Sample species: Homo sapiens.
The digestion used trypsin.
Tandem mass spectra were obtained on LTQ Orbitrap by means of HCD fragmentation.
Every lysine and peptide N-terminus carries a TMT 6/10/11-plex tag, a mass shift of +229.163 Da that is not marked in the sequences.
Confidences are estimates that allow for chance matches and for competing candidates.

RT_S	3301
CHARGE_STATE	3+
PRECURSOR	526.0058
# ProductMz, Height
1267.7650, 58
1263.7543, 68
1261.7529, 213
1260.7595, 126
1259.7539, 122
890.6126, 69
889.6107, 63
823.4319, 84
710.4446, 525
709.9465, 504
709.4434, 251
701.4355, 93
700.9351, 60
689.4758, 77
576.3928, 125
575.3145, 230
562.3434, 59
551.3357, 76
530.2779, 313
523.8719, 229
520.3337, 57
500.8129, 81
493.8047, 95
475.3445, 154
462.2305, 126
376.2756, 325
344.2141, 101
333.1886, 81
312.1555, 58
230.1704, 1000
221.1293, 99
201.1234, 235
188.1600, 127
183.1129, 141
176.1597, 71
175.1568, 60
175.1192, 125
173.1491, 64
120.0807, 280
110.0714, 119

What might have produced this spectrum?
  NADKLTVK	high

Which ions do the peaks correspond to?
cleaved tag: 230.1704
b1: 344.2141
y1: 376.2756
y2: 475.3445
b5^2+: 500.8129
precursor-17^3+: 520.3337
y5^2+: 523.8719
b3: 530.2779
b6^2+: 551.3357
y3: 576.3928
y4: 689.4758

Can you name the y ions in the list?
y1, y2, y3, y4 and y5.

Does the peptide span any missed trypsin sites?
1 missed: after K4.